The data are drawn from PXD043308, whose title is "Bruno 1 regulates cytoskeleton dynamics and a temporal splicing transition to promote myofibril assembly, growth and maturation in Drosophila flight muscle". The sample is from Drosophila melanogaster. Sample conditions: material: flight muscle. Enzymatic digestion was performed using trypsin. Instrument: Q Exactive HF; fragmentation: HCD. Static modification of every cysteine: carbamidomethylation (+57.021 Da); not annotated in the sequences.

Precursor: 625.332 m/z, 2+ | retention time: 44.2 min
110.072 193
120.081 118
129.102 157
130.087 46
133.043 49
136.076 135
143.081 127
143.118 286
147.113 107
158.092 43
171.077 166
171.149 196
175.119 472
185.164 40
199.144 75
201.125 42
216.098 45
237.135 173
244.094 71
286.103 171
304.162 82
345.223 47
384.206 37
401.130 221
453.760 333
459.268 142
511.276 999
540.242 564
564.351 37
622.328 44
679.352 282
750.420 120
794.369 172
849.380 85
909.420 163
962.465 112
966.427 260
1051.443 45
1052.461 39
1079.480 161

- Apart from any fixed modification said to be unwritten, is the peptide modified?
  No modification to report.

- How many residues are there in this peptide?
  The peptide is 10 residues long.

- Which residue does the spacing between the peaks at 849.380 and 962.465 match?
  Observed difference: 113.085. Matching residue: leucine or isoleucine (L/I). Residue mass: 113.084.

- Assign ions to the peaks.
  m/z 175.119: y1 +R
m/z 564.351: y4 +YII
m/z 750.420: y6 +GE
m/z 453.760: y7²⁺ +R
m/z 511.276: y8²⁺ +D
m/z 849.380: b7
m/z 962.465: b8 +I
m/z 158.092: y1-NH3
m/z 540.242: b5-NH3
m/z 201.125: a2
m/z 136.076: imm. Y

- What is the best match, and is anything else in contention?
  {"LDDRGEYIIR": "99%"}

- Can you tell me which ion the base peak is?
  Assignment for m/z 511.276: y8²⁺, i.e. the last 8 residues (DRGEYIIR), charge 2+.

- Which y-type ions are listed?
  y1, y4, y6, y7 and y8.

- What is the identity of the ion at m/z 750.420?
  The identity of the m/z 750.420 peak is y6: the last 6 residues (GEYIIR), charge 1+.